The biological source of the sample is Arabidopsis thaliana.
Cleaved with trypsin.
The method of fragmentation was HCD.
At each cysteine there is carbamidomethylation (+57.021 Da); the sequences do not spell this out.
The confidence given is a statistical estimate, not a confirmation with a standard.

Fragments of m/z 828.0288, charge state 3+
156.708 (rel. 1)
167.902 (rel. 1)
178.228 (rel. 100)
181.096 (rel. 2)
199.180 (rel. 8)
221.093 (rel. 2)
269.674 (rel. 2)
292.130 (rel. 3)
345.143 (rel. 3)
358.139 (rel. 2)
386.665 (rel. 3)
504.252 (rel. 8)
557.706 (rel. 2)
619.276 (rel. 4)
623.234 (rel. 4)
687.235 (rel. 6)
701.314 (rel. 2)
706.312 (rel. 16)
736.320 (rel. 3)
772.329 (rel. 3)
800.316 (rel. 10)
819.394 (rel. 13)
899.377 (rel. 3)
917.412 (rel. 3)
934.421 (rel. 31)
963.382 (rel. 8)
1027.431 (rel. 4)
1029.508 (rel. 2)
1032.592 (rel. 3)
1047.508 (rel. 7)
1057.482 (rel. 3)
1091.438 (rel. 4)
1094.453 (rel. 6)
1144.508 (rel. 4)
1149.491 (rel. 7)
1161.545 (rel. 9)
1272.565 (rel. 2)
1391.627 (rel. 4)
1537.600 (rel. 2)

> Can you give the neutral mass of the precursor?
Evaluating 3 × (m/z − 1.00728) gives 2481.065 Da.

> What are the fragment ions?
{"YQ internal": 292.13, "y6-NH3++": 345.14, "y4": 504.25, "y5": 619.28, "b6-CH4SO": 623.23, "b6": 687.24, "y6": 706.31, "b7-CH4SO": 736.32, "b7": 800.32, "y7": 819.39, "b8-CH4SO": 899.38, "y8": 934.42, "b8": 963.38, "y9-H2O": 1029.51, "y9": 1047.51, "b9": 1091.44, "y10-NH3": 1144.51, "y10": 1161.55, "y11-H2O": 1272.57, "y12": 1391.63}

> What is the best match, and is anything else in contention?
#1 GM[+15.9949]CHGQIYQTENIDLSDQNSR, 99%

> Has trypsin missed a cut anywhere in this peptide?
None present.